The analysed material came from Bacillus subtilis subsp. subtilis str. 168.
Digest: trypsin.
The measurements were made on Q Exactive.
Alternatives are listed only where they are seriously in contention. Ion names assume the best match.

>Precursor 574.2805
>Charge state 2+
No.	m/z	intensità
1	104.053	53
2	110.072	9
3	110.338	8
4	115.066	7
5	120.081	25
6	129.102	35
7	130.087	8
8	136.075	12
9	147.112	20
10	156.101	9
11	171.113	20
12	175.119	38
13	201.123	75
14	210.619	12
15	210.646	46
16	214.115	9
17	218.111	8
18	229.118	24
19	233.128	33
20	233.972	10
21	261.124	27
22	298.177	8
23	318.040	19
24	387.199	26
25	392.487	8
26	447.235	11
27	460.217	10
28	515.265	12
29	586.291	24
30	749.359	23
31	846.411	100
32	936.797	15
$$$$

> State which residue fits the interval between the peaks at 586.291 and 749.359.
Here the gap is 163.068, a match for tyrosine (Y) with its residue mass of 163.063.

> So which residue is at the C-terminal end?
R, arginine.

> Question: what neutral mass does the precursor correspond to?
The expression (m/z − 1.00728) × 2 evaluates to 1146.546 Da.

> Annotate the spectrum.
y1 (175.119), y3 (387.199), y5 (586.291), y6 (749.359), y7 (846.411), b2 (171.113), internal PY-CO (233.128), internal PY (261.124), internal PYAQ (460.217), Imm-M (104.053), Imm-Y (136.075)

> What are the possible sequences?
IGMPYAQPDR, near certain, 99%

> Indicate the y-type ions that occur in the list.
y1, y3, y5, y6 and y7.